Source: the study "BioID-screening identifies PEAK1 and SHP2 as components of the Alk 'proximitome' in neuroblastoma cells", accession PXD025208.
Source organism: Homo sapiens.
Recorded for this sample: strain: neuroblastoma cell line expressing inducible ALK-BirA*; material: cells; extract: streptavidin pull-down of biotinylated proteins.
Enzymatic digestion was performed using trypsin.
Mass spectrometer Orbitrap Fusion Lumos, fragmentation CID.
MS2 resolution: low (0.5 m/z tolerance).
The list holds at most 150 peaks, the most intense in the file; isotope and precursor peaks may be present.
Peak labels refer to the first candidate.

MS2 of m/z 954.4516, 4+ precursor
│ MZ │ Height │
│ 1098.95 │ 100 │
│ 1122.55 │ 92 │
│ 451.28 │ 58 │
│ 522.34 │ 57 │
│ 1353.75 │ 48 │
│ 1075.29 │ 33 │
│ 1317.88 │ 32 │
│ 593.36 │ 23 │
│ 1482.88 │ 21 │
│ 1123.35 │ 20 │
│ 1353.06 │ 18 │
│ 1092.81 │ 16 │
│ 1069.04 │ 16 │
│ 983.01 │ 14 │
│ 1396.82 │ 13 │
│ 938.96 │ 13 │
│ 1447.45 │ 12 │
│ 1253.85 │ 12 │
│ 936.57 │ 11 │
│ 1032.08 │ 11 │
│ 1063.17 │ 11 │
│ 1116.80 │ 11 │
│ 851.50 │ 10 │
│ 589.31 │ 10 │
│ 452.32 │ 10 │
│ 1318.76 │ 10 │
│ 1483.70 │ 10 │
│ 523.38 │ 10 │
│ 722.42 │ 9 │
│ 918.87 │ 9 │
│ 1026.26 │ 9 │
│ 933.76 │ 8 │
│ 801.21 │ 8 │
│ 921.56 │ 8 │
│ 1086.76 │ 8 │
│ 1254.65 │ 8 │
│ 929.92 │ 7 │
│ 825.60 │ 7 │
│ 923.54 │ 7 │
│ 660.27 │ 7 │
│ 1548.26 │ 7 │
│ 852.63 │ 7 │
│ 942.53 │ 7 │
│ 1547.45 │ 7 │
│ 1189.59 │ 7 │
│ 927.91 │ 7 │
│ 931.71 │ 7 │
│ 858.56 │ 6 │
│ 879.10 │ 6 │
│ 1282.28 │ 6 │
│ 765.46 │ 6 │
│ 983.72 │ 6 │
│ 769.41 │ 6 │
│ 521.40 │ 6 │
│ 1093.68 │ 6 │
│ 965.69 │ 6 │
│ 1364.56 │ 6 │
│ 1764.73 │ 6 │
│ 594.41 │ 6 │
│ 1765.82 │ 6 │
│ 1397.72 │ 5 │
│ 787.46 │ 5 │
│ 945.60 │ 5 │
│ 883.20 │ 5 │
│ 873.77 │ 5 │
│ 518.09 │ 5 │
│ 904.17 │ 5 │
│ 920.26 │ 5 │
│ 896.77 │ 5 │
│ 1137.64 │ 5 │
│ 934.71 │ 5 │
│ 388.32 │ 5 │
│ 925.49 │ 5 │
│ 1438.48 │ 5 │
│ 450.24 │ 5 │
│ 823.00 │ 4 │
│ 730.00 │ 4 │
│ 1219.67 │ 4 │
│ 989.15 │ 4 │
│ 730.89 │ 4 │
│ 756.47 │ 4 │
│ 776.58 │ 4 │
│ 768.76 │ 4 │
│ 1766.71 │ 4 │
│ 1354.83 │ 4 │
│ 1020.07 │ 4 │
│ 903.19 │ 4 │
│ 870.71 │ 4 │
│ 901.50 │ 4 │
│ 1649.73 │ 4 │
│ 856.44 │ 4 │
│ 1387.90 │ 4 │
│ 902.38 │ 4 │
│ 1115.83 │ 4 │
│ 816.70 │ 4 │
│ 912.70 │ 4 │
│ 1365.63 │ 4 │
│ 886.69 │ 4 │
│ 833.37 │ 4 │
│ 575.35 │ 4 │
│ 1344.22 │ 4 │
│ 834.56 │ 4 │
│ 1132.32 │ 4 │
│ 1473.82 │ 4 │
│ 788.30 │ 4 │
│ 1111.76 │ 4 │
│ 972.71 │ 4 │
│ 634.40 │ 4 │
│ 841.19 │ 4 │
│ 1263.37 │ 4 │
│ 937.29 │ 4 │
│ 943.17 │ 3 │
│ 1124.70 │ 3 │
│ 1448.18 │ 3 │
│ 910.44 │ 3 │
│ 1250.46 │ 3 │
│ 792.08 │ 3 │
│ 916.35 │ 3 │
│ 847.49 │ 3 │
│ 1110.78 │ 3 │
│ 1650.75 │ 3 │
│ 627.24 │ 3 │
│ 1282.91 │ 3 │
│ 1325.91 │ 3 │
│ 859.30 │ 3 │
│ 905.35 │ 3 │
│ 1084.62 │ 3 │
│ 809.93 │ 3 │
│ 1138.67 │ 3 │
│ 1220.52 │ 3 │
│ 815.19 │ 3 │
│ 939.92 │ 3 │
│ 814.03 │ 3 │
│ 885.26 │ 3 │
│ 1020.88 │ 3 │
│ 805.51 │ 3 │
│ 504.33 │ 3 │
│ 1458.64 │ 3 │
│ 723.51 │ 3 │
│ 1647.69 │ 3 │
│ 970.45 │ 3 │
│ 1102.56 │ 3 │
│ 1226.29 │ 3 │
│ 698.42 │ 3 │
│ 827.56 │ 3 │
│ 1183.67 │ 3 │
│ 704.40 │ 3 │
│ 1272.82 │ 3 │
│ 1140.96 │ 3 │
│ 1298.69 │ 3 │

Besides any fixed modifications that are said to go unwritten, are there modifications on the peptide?
Yes - acetylation on the N-terminus and a TMTpro tag on K35.

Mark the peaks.
| m/z | ion |
|---|---|
| 1098.95 | b33³⁺ |
| 1122.55 | b34³⁺ |
| 451.28 | y1 |
| 522.34 | y2 |
| 1075.29 | b32³⁺ or y18-NH3²⁺ |
| 1317.88 | b26²⁺ |
| 593.36 | y3 |
| 1482.88 | b30²⁺ |
| 1353.06 | b27²⁺ |
| 1396.82 | b28²⁺ |
| 1447.45 | b29²⁺ |
| 1253.85 | b24²⁺ |
| 1032.08 | b31³⁺ |
| 851.50 | y5 |
| 452.32 | y1 M+1 |
| 523.38 | y2 M+1 |
| 722.42 | y4 |
| 1026.26 | y17²⁺ |
| 852.63 | y5 M+1 |
| 769.41 | b8 |
| 1364.56 | b14 |
| 594.41 | y3 M+1 |
| 1137.64 | b12 |
| 1649.73 | b17 |
| 856.44 | b9 |
| 1365.63 | b14 M+1 |
| 1650.75 | b17 M+1 |
| 627.24 | b6 |
| 1138.67 | b12 M+1 |
| 723.51 | y4 M+1 |
| 698.42 | b7 |

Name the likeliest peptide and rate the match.
[+42.0106]-AGVEEVAASGSHLNGDLDPDDREEGAASTAEEAAK[+304.2071]
Confidence: 0.99

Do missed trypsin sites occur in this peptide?
The count is 1, after R22.

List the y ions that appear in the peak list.
y1, y2, y3, y4, y5 and y17.